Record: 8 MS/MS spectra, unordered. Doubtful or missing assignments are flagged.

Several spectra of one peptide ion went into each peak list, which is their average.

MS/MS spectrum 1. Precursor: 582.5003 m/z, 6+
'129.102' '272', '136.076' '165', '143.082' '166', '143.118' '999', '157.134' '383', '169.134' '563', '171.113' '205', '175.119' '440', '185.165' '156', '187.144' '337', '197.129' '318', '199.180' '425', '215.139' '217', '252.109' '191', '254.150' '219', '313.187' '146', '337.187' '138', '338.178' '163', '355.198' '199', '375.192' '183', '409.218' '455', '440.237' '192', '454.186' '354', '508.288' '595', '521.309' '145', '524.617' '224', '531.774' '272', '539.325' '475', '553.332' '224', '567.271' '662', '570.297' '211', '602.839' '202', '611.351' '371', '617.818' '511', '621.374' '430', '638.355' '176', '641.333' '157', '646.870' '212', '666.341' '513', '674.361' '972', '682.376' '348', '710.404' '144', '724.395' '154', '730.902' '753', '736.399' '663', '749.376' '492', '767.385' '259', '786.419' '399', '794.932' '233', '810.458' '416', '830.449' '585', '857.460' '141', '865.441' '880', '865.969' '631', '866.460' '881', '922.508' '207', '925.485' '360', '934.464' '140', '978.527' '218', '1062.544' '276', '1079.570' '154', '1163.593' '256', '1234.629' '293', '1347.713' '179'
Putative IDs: {"GIPVGTLAIGKAGAANAALLAAQILATHDKELHQR": "90%"}
Annotated peaks:
'129.102' '272' <?>, '136.076' '165' <?>, '143.082' '166' <?>, '143.118' '999' <a2>, '157.134' '383' <?>, '169.134' '563' <?>, '171.113' '205' <b2>, '175.119' '440' <y1>, '185.165' '156' <?>, '187.144' '337' <?>, '197.129' '318' <?>, '199.180' '425' <?>, '215.139' '217' <?>, '252.109' '191' <?>, '254.150' '219' <internal PVG>, '313.187' '146' <internal AQI>, '337.187' '138' <?>, '338.178' '163' <?>, '355.198' '199' <internal PVGT>, '375.192' '183' <?>, '409.218' '455' <?>, '440.237' '192' <y3>, '454.186' '354' <?>, '508.288' '595' <internal KELH>, '521.309' '145' <?>, '524.617' '224' <?>, '531.774' '272' <y8++>, '539.325' '475' <internal PVGTLA>, '553.332' '224' <?>, '567.271' '662' <?>, '570.297' '211' <?>, '602.839' '202' <?>, '611.351' '371' <?>, '617.818' '511' <y10++>, '621.374' '430' <?>, '638.355' '176' <?>, '641.333' '157' <?>, '646.870' '212' <?>, '666.341' '513' <?>, '674.361' '972' <y11++>, '682.376' '348' <?>, '710.404' '144' <?>, '724.395' '154' <?>, '730.902' '753' <y12++>, '736.399' '663' <?>, '749.376' '492' <?>, '767.385' '259' <?>, '786.419' '399' <y13-NH3++>, '794.932' '233' <y13++>, '810.458' '416' <y6>, '830.449' '585' <y14++>, '857.460' '141' <y15-NH3++>, '865.441' '880' <?>, '865.969' '631' <y15++>, '866.460' '881' <y15++ M+1>, '922.508' '207' <y16++>, '925.485' '360' <y7>, '934.464' '140' <?>, '978.527' '218' <?>, '1062.544' '276' <y8>, '1079.570' '154' <?>, '1163.593' '256' <y9>, '1234.629' '293' <y10>, '1347.713' '179' <y11>

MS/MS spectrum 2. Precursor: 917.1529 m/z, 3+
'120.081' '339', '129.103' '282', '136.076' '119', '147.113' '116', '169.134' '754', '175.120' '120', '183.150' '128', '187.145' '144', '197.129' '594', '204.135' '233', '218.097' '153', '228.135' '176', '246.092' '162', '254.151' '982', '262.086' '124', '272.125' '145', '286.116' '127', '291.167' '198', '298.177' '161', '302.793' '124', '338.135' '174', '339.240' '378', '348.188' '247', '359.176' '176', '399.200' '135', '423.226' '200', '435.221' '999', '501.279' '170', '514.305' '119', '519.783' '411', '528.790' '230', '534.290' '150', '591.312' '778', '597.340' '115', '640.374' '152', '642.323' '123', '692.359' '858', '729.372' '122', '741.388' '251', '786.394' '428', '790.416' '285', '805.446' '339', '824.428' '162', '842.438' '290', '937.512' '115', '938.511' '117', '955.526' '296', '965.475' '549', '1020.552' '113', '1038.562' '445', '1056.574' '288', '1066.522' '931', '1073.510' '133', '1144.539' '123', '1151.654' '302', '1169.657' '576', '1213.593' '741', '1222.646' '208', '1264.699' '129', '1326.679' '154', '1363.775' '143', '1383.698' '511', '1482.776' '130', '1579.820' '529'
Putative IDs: {"GN(deam)NLKDVTLTLPVGLFTC(cam)ITGVSGSGK": "60%", "GNN(deam)LKDVTLTLPVGLFTC(cam)ITGVSGSGK": "35%"}
The peaks do not settle the modification site.
Annotated peaks, taking the likeliest candidate:
'120.081' '339' <imm(F)>, '129.103' '282' <y1-H2O>, '136.076' '119' <?>, '147.113' '116' <y1>, '169.134' '754' <internal PV-CO>, '175.120' '120' <?>, '183.150' '128' <?>, '187.145' '144' <?>, '197.129' '594' <internal PV>, '204.135' '233' <y2>, '218.097' '153' <?>, '228.135' '176' <internal NL>, '246.092' '162' <?>, '254.151' '982' <internal PVG>, '262.086' '124' <internal TC(cam)>, '272.125' '145' <?>, '286.116' '127' <?>, '291.167' '198' <y3>, '298.177' '161' <?>, '302.793' '124' <?>, '338.135' '174' <?>, '339.240' '378' <?>, '348.188' '247' <y4>, '359.176' '176' <?>, '399.200' '135' <?>, '423.226' '200' <?>, '435.221' '999' <y5>, '501.279' '170' <?>, '514.305' '119' <internal PVGLF>, '519.783' '411' <?>, '528.790' '230' <?>, '534.290' '150' <y6>, '591.312' '778' <y7>, '597.340' '115' <?>, '640.374' '152' <?>, '642.323' '123' <?>, '692.359' '858' <y8>, '729.372' '122' <?>, '741.388' '251' <?>, '786.394' '428' <?>, '790.416' '285' <y16++>, '805.446' '339' <y9>, '824.428' '162' <?>, '842.438' '290' <?>, '937.512' '115' <?>, '938.511' '117' <?>, '955.526' '296' <?>, '965.475' '549' <y10>, '1020.552' '113' <b19-H2O++>, '1038.562' '445' <?>, '1056.574' '288' <?>, '1066.522' '931' <y11>, '1073.510' '133' <?>, '1144.539' '123' <?>, '1151.654' '302' <?>, '1169.657' '576' <?>, '1213.593' '741' <y12>, '1222.646' '208' <?>, '1264.699' '129' <?>, '1326.679' '154' <y13>, '1363.775' '143' <?>, '1383.698' '511' <y14>, '1482.776' '130' <y15>, '1579.820' '529' <y16>

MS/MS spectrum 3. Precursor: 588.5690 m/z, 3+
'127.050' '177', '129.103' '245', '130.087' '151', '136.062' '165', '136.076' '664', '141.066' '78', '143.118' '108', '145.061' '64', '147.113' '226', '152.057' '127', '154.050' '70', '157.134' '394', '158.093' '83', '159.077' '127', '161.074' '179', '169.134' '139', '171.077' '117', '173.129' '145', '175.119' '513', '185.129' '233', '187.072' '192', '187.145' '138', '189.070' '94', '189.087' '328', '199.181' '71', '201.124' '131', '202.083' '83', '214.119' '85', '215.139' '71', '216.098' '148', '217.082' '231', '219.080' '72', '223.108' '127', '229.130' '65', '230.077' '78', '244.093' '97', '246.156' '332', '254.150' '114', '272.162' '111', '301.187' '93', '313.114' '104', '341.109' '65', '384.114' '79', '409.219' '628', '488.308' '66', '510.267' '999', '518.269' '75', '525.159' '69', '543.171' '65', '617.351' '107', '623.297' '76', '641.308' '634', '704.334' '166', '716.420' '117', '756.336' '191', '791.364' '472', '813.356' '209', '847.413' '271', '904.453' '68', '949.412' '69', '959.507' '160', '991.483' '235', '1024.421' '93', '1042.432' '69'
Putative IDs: {"GN(deam)GENSYGGNGDMTYAR": "95%"}
Annotated peaks:
'127.050' '177' <?>, '129.103' '245' <?>, '130.087' '151' <?>, '136.062' '165' <?>, '136.076' '664' <imm(Y)>, '141.066' '78' <?>, '143.118' '108' <?>, '145.061' '64' <a2>, '147.113' '226' <?>, '152.057' '127' <?>, '154.050' '70' <?>, '157.134' '394' <?>, '158.093' '83' <y1-NH3>, '159.077' '127' <internal GE-CO>, '161.074' '179' <?>, '169.134' '139' <?>, '171.077' '117' <?>, '173.129' '145' <?>, '175.119' '513' <y1>, '185.129' '233' <?>, '187.072' '192' <internal GE>, '187.145' '138' <?>, '189.070' '94' <?>, '189.087' '328' <?>, '199.181' '71' <?>, '201.124' '131' <?>, '202.083' '83' <a3>, '214.119' '85' <?>, '215.139' '71' <?>, '216.098' '148' <internal EN-CO>, '217.082' '231' <?>, '219.080' '72' <?>, '223.108' '127' <?>, '229.130' '65' <y2-NH3>, '230.077' '78' <b3>, '244.093' '97' <internal EN>, '246.156' '332' <y2>, '254.150' '114' <?>, '272.162' '111' <?>, '301.187' '93' <?>, '313.114' '104' <?>, '341.109' '65' <b4-H2O>, '384.114' '79' <?>, '409.219' '628' <y3>, '488.308' '66' <?>, '510.267' '999' <y4>, '518.269' '75' <?>, '525.159' '69' <?>, '543.171' '65' <b6-NH3>, '617.351' '107' <?>, '623.297' '76' <y5-H2O>, '641.308' '634' <y5>, '704.334' '166' <?>, '716.420' '117' <?>, '756.336' '191' <y6>, '791.364' '472' <?>, '813.356' '209' <y7>, '847.413' '271' <?>, '904.453' '68' <?>, '949.412' '69' <?>, '959.507' '160' <?>, '991.483' '235' <?>, '1024.421' '93' <y10-NH3>, '1042.432' '69' <?>

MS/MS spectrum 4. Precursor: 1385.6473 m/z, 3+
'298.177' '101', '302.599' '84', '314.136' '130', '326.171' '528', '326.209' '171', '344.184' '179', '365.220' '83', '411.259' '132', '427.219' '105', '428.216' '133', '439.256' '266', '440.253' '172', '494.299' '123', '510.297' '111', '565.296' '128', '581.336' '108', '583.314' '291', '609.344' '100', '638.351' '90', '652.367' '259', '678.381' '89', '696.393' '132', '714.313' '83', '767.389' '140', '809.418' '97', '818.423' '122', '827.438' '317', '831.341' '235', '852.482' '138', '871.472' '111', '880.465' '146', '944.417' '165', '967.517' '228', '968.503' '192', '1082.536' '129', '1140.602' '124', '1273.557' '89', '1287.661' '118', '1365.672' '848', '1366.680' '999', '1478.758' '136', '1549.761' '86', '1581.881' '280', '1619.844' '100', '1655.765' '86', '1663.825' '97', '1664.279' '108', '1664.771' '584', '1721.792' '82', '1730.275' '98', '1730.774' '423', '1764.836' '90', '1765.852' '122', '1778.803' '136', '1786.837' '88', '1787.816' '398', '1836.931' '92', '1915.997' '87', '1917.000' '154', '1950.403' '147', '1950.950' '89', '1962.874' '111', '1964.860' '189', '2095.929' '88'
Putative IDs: {"GVTPDIIMPTGN(deam)EETETGEKFEDNALPWDSIDAATYVK": "90%"}
Annotated peaks:
'298.177' '101' <internal VTP>, '302.599' '84' <?>, '314.136' '130' <internal TPD>, '326.171' '528' <internal PDI>, '326.209' '171' <?>, '344.184' '179' <?>, '365.220' '83' <?>, '411.259' '132' <?>, '427.219' '105' <internal TPDI>, '428.216' '133' <?>, '439.256' '266' <internal PDII>, '440.253' '172' <?>, '494.299' '123' <?>, '510.297' '111' <y4>, '565.296' '128' <b6-H2O>, '581.336' '108' <y5>, '583.314' '291' <b6>, '609.344' '100' <?>, '638.351' '90' <?>, '652.367' '259' <y6>, '678.381' '89' <b7-H2O>, '696.393' '132' <b7>, '714.313' '83' <internal PWDSID>, '767.389' '140' <y7>, '809.418' '97' <b8-H2O>, '818.423' '122' <?>, '827.438' '317' <b8>, '831.341' '235' <?>, '852.482' '138' <?>, '871.472' '111' <?>, '880.465' '146' <y8>, '944.417' '165' <?>, '967.517' '228' <y9>, '968.503' '192' <?>, '1082.536' '129' <b11>, '1140.602' '124' <?>, '1273.557' '89' <?>, '1287.661' '118' <?>, '1365.672' '848' <y12>, '1366.680' '999' <y12 M+1>, '1478.758' '136' <y13>, '1549.761' '86' <y14>, '1581.881' '280' <?>, '1619.844' '100' <?>, '1655.765' '86' <y30-H2O++>, '1663.825' '97' <y15>, '1664.279' '108' <?>, '1664.771' '584' <y30++>, '1721.792' '82' <y31-NH3++>, '1730.275' '98' <y31++>, '1730.774' '423' <?>, '1764.836' '90' <?>, '1765.852' '122' <?>, '1778.803' '136' <y16>, '1786.837' '88' <b17>, '1787.816' '398' <b33++>, '1836.931' '92' <?>, '1915.997' '87' <?>, '1917.000' '154' <?>, '1950.403' '147' <?>, '1950.950' '89' <?>, '1962.874' '111' <?>, '1964.860' '189' <?>, '2095.929' '88' <?>

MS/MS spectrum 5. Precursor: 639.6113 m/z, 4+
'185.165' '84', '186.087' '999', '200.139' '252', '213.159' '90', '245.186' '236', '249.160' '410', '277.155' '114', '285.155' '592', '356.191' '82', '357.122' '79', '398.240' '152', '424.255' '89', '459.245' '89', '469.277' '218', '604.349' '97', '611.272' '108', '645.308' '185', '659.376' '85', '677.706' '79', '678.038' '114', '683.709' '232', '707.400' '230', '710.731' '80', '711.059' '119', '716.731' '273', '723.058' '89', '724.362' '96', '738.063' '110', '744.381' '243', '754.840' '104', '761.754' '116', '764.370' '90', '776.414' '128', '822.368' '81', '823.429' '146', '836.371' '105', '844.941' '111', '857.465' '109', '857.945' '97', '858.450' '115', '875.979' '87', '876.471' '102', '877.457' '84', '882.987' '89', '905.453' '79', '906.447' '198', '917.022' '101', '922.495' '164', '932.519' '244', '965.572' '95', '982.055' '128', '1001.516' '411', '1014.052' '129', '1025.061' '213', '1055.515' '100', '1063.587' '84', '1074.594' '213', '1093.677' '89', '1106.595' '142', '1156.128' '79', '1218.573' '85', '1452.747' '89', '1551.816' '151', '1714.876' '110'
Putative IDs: {"GQVLAKPGTIKPHTKFESEVYIL": "90%"}
Annotated peaks:
'185.165' '84' <?>, '186.087' '999' <b2>, '200.139' '252' <?>, '213.159' '90' <?>, '245.186' '236' <y2>, '249.160' '410' <?>, '277.155' '114' <?>, '285.155' '592' <b3>, '356.191' '82' <?>, '357.122' '79' <?>, '398.240' '152' <b4>, '424.255' '89' <?>, '459.245' '89' <?>, '469.277' '218' <b5>, '604.349' '97' <?>, '611.272' '108' <?>, '645.308' '185' <?>, '659.376' '85' <?>, '677.706' '79' <?>, '678.038' '114' <?>, '683.709' '232' <b19+++>, '707.400' '230' <?>, '710.731' '80' <?>, '711.059' '119' <?>, '716.731' '273' <b20+++>, '723.058' '89' <?>, '724.362' '96' <?>, '738.063' '110' <?>, '744.381' '243' <?>, '754.840' '104' <?>, '761.754' '116' <?>, '764.370' '90' <?>, '776.414' '128' <?>, '822.368' '81' <?>, '823.429' '146' <?>, '836.371' '105' <?>, '844.941' '111' <?>, '857.465' '109' <?>, '857.945' '97' <?>, '858.450' '115' <?>, '875.979' '87' <?>, '876.471' '102' <?>, '877.457' '84' <?>, '882.987' '89' <?>, '905.453' '79' <?>, '906.447' '198' <?>, '917.022' '101' <b17++>, '922.495' '164' <y16-H2O++>, '932.519' '244' <?>, '965.572' '95' <b10>, '982.055' '128' <?>, '1001.516' '411' <?>, '1014.052' '129' <?>, '1025.061' '213' <b19++>, '1055.515' '100' <?>, '1063.587' '84' <?>, '1074.594' '213' <b20++>, '1093.677' '89' <b11>, '1106.595' '142' <?>, '1156.128' '79' <b21++>, '1218.573' '85' <?>, '1452.747' '89' <?>, '1551.816' '151' <?>, '1714.876' '110' <?>

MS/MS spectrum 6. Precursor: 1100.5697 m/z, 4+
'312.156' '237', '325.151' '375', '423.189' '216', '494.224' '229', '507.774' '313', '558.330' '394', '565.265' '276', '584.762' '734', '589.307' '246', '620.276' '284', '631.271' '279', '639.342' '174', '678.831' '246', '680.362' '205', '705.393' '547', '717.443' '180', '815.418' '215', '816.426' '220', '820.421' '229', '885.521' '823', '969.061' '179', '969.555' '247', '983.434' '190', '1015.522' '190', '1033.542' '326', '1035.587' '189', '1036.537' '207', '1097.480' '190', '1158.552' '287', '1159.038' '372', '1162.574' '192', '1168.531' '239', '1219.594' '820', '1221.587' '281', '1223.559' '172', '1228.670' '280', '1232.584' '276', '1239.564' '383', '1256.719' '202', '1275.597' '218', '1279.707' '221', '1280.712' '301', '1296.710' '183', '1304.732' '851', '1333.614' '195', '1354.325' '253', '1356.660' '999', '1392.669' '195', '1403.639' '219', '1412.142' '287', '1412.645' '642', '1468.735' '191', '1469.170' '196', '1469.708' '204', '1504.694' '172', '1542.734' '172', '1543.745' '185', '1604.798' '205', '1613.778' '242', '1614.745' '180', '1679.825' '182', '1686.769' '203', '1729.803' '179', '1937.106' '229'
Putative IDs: {"HHQTYVNNAN(deam)AALENLPEFANLPVEELITKLDQLPADKK": "15%", "HHQTYVNNANAALEN(deam)LPEFANLPVEELITKLDQLPADKK": "15%", "HHQTYVNN(deam)ANAALENLPEFANLPVEELITKLDQLPADKK": "15%", "HHQTYVN(deam)NANAALENLPEFANLPVEELITKLDQLPADKK": "10%", "other": "45%"}
The peaks do not settle the modification site.
Annotated peaks, taking the likeliest candidate:
'312.156' '237' <?>, '325.151' '375' <b5-H2O++>, '423.189' '216' <?>, '494.224' '229' <?>, '507.774' '313' <?>, '558.330' '394' <y5>, '565.265' '276' <?>, '584.762' '734' <?>, '589.307' '246' <?>, '620.276' '284' <?>, '631.271' '279' <?>, '639.342' '174' <?>, '678.831' '246' <?>, '680.362' '205' <?>, '705.393' '547' <?>, '717.443' '180' <?>, '815.418' '215' <?>, '816.426' '220' <?>, '820.421' '229' <?>, '885.521' '823' <?>, '969.061' '179' <y17++>, '969.555' '247' <y17++ M+1>, '983.434' '190' <?>, '1015.522' '190' <?>, '1033.542' '326' <?>, '1035.587' '189' <?>, '1036.537' '207' <?>, '1097.480' '190' <?>, '1158.552' '287' <?>, '1159.038' '372' <?>, '1162.574' '192' <?>, '1168.531' '239' <?>, '1219.594' '820' <?>, '1221.587' '281' <?>, '1223.559' '172' <b22-NH3++>, '1228.670' '280' <?>, '1232.584' '276' <?>, '1239.564' '383' <?>, '1256.719' '202' <y11>, '1275.597' '218' <?>, '1279.707' '221' <?>, '1280.712' '301' <?>, '1296.710' '183' <?>, '1304.732' '851' <y23++>, '1333.614' '195' <?>, '1354.325' '253' <?>, '1356.660' '999' <?>, '1392.669' '195' <?>, '1403.639' '219' <?>, '1412.142' '287' <?>, '1412.645' '642' <?>, '1468.735' '191' <?>, '1469.170' '196' <?>, '1469.708' '204' <?>, '1504.694' '172' <?>, '1542.734' '172' <?>, '1543.745' '185' <?>, '1604.798' '205' <?>, '1613.778' '242' <b29-H2O++>, '1614.745' '180' <?>, '1679.825' '182' <?>, '1686.769' '203' <?>, '1729.803' '179' <?>, '1937.106' '229' <y17>

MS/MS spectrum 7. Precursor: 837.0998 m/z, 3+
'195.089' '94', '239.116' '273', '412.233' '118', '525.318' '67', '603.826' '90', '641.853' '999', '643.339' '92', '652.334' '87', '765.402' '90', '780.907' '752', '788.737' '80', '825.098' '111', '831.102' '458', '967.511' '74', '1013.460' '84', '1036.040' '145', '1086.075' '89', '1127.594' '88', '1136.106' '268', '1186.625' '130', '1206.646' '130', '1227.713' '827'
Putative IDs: {"HTTVHTRFPPEPNGYLHIGHAK": "90%"}
Annotated peaks:
'195.089' '94' <internal GH>, '239.116' '273' <b2>, '412.233' '118' <y4>, '525.318' '67' <y5>, '603.826' '90' <y11++>, '641.853' '999' <?>, '643.339' '92' <?>, '652.334' '87' <b11++>, '765.402' '90' <y14++>, '780.907' '752' <?>, '788.737' '80' <?>, '825.098' '111' <?>, '831.102' '458' <prec-H2O+++>, '967.511' '74' <y17++>, '1013.460' '84' <?>, '1036.040' '145' <y18++>, '1086.075' '89' <?>, '1127.594' '88' <y20-NH3++>, '1136.106' '268' <y20++>, '1186.625' '130' <y21++>, '1206.646' '130' <y11>, '1227.713' '827' <?>

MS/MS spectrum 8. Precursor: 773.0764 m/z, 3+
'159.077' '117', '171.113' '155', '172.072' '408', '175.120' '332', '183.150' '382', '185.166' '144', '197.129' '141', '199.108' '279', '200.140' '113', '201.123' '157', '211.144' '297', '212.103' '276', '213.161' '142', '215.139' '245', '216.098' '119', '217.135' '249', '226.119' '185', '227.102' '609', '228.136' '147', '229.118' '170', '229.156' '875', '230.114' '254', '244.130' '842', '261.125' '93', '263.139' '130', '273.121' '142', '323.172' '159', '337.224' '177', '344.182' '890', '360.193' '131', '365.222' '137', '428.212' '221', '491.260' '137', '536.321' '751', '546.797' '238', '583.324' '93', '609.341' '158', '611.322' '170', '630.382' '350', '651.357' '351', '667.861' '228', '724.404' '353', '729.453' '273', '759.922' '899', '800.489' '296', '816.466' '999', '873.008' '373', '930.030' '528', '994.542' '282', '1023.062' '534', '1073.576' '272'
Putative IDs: {"GNTGENLLALLEGRLDN(deam)VVYR": "99%"}
Annotated peaks:
'159.077' '117' <internal TG>, '171.113' '155' <?>, '172.072' '408' <b2>, '175.120' '332' <y1>, '183.150' '382' <?>, '185.166' '144' <?>, '197.129' '141' <?>, '199.108' '279' <?>, '200.140' '113' <internal NL-CO>, '201.123' '157' <internal LD-CO>, '211.144' '297' <?>, '212.103' '276' <?>, '213.161' '142' <?>, '215.139' '245' <?>, '216.098' '119' <internal NT>, '217.135' '249' <?>, '226.119' '185' <?>, '227.102' '609' <?>, '228.136' '147' <internal NL>, '229.118' '170' <internal LD>, '229.156' '875' <?>, '230.114' '254' <?>, '244.130' '842' <?>, '261.125' '93' <?>, '263.139' '130' <internal VY>, '273.121' '142' <b3>, '323.172' '159' <?>, '337.224' '177' <?>, '344.182' '890' <?>, '360.193' '131' <?>, '365.222' '137' <?>, '428.212' '221' <?>, '491.260' '137' <?>, '536.321' '751' <y4>, '546.797' '238' <y9++>, '583.324' '93' <?>, '609.341' '158' <?>, '611.322' '170' <y10++>, '630.382' '350' <?>, '651.357' '351' <?>, '667.861' '228' <y11++>, '724.404' '353' <y12++>, '729.453' '273' <?>, '759.922' '899' <y13++>, '800.489' '296' <?>, '816.466' '999' <y14++>, '873.008' '373' <y15++>, '930.030' '528' <y16++>, '994.542' '282' <y17++>, '1023.062' '534' <y18++>, '1073.576' '272' <y19++>

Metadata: organism=Escherichia coli. Method used for fragmentation: HCD.